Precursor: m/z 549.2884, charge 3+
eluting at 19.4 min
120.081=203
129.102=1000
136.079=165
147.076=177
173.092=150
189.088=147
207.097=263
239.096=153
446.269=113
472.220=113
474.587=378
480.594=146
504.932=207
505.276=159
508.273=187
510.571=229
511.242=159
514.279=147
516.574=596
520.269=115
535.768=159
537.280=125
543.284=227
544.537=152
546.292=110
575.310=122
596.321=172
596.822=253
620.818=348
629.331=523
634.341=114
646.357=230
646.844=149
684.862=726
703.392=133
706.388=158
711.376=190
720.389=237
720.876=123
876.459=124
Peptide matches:
1. AERDLERAEVAKATS | 0.90
Mods: none; Precursor error: +0.2 ppm; Share of listed intensity explained: 28%; Bonds covered: 5 of 14; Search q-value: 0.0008; Measured neutral mass: 1644.843 Da
Peak identities:
120.081=203 = ?
129.102=1000 = ?
136.079=165 = ?
147.076=177 = ?
173.092=150 = a2
189.088=147 = y2-H2O
207.097=263 = y2
239.096=153 = ?
446.269=113 = ?
472.220=113 = b4
474.587=378 = ?
480.594=146 = ?
504.932=207 = ?
505.276=159 = ?
508.273=187 = ?
510.571=229 = ?
511.242=159 = ?
514.279=147 = ?
516.574=596 = ?
520.269=115 = ?
535.768=159 = b9++
537.280=125 = ?
543.284=227 = precursor-H2O+++
544.537=152 = ?
546.292=110 = ?
575.310=122 = ?
596.321=172 = ?
596.822=253 = ?
620.818=348 = b11++
629.331=523 = ?
634.341=114 = ?
646.357=230 = ?
646.844=149 = ?
684.862=726 = b12++
703.392=133 = ?
706.388=158 = ?
711.376=190 = b13-H2O++
720.389=237 = b13++
720.876=123 = ?
876.459=124 = ?

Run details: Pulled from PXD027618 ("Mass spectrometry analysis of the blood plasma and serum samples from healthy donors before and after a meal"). Sample from Homo sapiens. The peptides under study were measured in the absence of a protease digestion step. Mass spectrometer: Q Exactive HF.